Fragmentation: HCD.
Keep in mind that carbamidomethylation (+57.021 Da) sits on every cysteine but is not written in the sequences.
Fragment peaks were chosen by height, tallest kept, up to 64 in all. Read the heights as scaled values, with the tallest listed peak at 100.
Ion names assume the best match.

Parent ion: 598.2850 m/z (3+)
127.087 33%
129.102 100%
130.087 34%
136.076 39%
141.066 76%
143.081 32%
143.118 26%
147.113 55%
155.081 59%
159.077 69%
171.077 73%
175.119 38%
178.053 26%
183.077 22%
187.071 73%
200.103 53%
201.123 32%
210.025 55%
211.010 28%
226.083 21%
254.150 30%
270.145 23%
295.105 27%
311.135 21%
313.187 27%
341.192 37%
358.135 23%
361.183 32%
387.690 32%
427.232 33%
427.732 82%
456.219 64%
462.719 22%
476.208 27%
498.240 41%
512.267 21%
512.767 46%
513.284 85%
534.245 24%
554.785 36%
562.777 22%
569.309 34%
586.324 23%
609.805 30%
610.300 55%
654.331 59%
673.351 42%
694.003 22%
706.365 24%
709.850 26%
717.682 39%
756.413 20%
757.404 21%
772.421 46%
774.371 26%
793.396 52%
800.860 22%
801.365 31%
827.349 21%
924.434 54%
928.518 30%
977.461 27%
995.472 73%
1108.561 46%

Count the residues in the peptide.
A total of 17 residues.

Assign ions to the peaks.
147.113 y1; 341.192 y3; 456.219 y4; 569.309 y5; 706.365 y6; 793.396 y7; 924.434 y8; 462.719 y8++; 995.472 y9; 498.240 y9++; 1108.561 y10; 554.785 y10++; 654.331 y12++; 187.071 b2; 358.135 b4; 129.102 y1-H2O; 130.087 y1-NH3; 977.461 y9-H2O; 609.805 y11-H2O++; 610.300 y11-NH3++; 709.850 y13-NH3++; 226.083 b3-H2O; 159.077 a2; 313.187 int AQL

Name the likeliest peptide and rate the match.
ADGNQAQLAMSHLN[Deamidated]GHK, confident, 99%

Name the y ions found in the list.
y1, y3, y4, y5, y6, y7, y8, y9, y10 and y12.

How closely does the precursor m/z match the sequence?
The calculated m/z comes out at 598.2847, for an error of +0.5 ppm.

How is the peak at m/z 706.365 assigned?
m/z: 706.365 | Ion: y6 | Description: the last 6 residues (HLNGHK), charge 1+